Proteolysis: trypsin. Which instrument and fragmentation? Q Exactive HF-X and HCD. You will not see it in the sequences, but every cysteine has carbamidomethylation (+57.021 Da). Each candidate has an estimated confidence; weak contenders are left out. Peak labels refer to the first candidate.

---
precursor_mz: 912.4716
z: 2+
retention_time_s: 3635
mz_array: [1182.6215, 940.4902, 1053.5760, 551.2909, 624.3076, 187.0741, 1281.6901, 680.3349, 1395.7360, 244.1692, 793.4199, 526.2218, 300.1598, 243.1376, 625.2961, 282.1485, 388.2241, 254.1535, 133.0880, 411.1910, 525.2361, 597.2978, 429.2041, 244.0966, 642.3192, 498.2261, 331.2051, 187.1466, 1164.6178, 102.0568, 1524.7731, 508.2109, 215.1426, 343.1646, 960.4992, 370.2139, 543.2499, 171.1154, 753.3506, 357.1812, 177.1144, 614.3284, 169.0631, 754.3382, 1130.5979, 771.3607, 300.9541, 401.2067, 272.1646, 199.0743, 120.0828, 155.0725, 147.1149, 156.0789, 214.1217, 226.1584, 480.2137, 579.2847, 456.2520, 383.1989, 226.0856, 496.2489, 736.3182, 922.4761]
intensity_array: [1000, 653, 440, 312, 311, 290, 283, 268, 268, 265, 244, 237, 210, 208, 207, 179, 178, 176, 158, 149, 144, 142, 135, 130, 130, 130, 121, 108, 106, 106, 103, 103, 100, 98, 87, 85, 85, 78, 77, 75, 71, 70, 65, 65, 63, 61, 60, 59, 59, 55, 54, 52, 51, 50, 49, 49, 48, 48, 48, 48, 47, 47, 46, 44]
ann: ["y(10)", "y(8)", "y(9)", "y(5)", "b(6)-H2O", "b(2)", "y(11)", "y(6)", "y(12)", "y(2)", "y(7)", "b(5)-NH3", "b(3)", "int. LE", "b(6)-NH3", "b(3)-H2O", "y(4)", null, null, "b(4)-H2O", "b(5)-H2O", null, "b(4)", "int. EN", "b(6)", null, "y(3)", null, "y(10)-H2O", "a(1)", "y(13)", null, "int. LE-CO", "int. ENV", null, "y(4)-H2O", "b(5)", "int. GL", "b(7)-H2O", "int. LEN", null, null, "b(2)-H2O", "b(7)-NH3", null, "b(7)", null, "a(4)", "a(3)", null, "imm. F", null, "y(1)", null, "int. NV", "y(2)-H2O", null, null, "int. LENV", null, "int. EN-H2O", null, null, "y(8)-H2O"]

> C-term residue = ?
Lysine, K.

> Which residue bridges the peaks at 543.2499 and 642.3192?
The interval measures 99.0693 and matches valine (V), residue mass 99.0684.

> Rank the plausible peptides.
EGLENVEIFIEYGSPK - 0.99

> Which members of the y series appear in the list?
y1, y2, y3, y4, y5, y6, y7, y8, y9, y10, y11, y12 and y13.

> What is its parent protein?
Universal stress protein (BTBSAS_10282, A0A1D2JZV5, Brochothrix thermosphacta), residues 79 to 94.

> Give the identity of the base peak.
m/z 1182.6215: y(10), the last 10 residues (EIFIEYGSPK), charge 1+.